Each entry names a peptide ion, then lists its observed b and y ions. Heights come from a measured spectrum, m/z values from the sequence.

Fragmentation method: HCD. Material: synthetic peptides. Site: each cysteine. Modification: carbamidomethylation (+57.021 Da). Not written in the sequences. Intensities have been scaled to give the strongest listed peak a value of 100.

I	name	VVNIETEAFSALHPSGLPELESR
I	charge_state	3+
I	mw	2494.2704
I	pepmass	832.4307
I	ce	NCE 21
MZ | int | label
199.14 | 33 | b2
262.15 | 1 | y2
313.19 | 39 | b3
426.27 | 25 | b4
504.28 | 2 | y4
542.79 | 5 | y10++
555.31 | 16 | b5
611.31 | 8 | y11++
656.36 | 4 | b6
667.86 | 4 | y12++
703.38 | 11 | y13++
706.36 | 4 | b13++
730.37 | 4 | y6
746.89 | 15 | y14++
785.40 | 5 | b7
820.43 | 28 | y15++
855.94 | 28 | y16++
856.44 | 30 | b8
920.47 | 22 | y17++
970.99 | 65 | y18++
996.51 | 1 | b19++
1003.51 | 4 | b9
1035.51 | 100 | y19++
1084.56 | 7 | y10
1092.05 | 28 | y20++
1149.07 | 71 | y21++
1198.61 | 2 | y22++
1411.72 | 1 | b13

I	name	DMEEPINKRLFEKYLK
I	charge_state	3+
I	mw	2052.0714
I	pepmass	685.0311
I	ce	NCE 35
MZ | int | label
147.11 | 100 | y1
247.07 | 82 | b2
260.20 | 65 | y2
376.12 | 36 | b3
423.26 | 30 | y3
505.16 | 3 | b4
551.36 | 10 | y4
612.88 | 3 | y9++
669.90 | 9 | y10++
680.40 | 6 | y5
726.44 | 9 | y11++
774.97 | 94 | y12++
839.49 | 25 | y13++
904.01 | 34 | y14++

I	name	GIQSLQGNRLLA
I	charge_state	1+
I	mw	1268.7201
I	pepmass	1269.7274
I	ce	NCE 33
MZ | int | label
299.17 | 16 | b3
386.20 | 34 | b4
472.32 | 16 | y4
499.29 | 32 | b5
586.37 | 11 | y5
643.39 | 30 | y6
684.37 | 14 | b7
771.45 | 16 | y7
884.53 | 17 | y8
954.51 | 100 | b9
971.56 | 19 | y9
1067.60 | 22 | b10
1180.68 | 68 | b11

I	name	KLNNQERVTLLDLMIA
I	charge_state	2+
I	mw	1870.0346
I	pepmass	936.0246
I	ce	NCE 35
MZ | int | label
203.14 | 9 | y2
242.19 | 2 | b2
334.18 | 1 | y3
356.23 | 1 | b3
491.78 | 2 | b8++
542.30 | 11 | b9++
598.33 | 1 | b5
598.84 | 12 | b10++
655.38 | 12 | b11++
712.90 | 100 | b12++
727.37 | 1 | b6
769.44 | 26 | b13++
788.46 | 2 | y7
834.96 | 9 | b14++
883.47 | 2 | b7
891.50 | 2 | b15++
982.54 | 1 | b8
1083.59 | 2 | b9
1144.68 | 1 | y10
1196.67 | 3 | b10
1309.76 | 3 | b11
1424.79 | 7 | b12

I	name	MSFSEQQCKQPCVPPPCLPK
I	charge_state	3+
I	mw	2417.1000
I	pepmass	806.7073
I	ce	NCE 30
MZ | int | label
147.11 | 4 | y1
219.08 | 6 | b2
244.17 | 9 | y2
356.20 | 4 | y6++
404.72 | 24 | y7++
582.80 | 6 | y10++
614.33 | 10 | y5
627.77 | 4 | b10++
676.29 | 3 | b11++
711.39 | 22 | y6
808.44 | 100 | y7
838.34 | 4 | b7
907.51 | 7 | y8
918.95 | 3 | y15++
1026.99 | 4 | y17++
1126.47 | 6 | b9
1164.59 | 17 | y10
1254.52 | 10 | b10

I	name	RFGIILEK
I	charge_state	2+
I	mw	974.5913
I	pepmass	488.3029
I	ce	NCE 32
MZ | int | label
147.11 | 54 | y1
276.16 | 25 | y2
294.19 | 2 | b5++
304.18 | 1 | b2
350.73 | 2 | b6++
361.20 | 3 | b3
389.24 | 15 | y3
474.28 | 39 | b4
502.32 | 3 | y4
587.37 | 100 | b5
700.45 | 78 | b6
819.50 | 3 | y7
829.49 | 70 | b7

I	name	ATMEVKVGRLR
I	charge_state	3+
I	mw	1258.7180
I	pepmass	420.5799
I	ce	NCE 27
MZ | int | label
173.09 | 9 | b2
175.12 | 14 | y1
288.20 | 2 | y2
300.70 | 2 | y5++
364.75 | 5 | y6++
414.28 | 20 | y7++
478.80 | 47 | y8++
544.32 | 100 | y9++
594.85 | 28 | y10++

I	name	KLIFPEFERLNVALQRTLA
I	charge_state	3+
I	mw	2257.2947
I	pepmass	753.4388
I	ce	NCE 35
MZ | int | label
203.14 | 3 | y2
242.19 | 9 | b2
355.27 | 14 | b3
502.34 | 8 | b4
588.35 | 2 | y5
627.89 | 8 | y11++
692.41 | 2 | y12++
701.43 | 4 | y6
765.94 | 12 | y13++
772.47 | 6 | y7
830.46 | 8 | y14++
871.54 | 2 | y8
878.99 | 100 | y15++
952.52 | 62 | y16++
985.58 | 3 | y9
1009.07 | 63 | y17++
1065.61 | 29 | y18++
1098.66 | 3 | y10

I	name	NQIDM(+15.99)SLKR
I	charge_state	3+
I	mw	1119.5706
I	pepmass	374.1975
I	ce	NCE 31
MZ | int | label
175.12 | 19 | y1
208.65 | 1 | y3++
243.11 | 8 | b2
252.17 | 6 | y4++
303.21 | 15 | y2
325.69 | 28 | y5++
356.19 | 4 | b3
383.20 | 100 | y6++
416.30 | 10 | y3
439.74 | 15 | y7++
503.33 | 40 | y4
650.37 | 7 | y5
765.39 | 14 | y6

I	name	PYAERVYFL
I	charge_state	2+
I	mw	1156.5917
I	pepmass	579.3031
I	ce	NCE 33
MZ | int | label
132.10 | 7 | y1
261.12 | 15 | b2
279.17 | 11 | y2
309.16 | 5 | b5++
332.16 | 4 | b3
358.69 | 8 | b6++
440.22 | 12 | b7++
442.23 | 1 | y3
461.20 | 1 | b4
513.76 | 2 | b8++
617.30 | 8 | b5
697.40 | 8 | y5
716.37 | 11 | b6
826.45 | 13 | y6
879.44 | 26 | b7
897.48 | 100 | y7
1026.50 | 8 | b8
1060.55 | 94 | y8

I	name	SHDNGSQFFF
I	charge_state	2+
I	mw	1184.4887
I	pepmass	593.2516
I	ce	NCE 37
MZ | int | label
166.09 | 100 | y1
225.10 | 21 | b2
313.15 | 27 | y2
340.13 | 11 | b3
454.17 | 9 | b4
511.19 | 12 | b5
598.22 | 17 | b6
726.28 | 40 | b7
873.35 | 15 | b8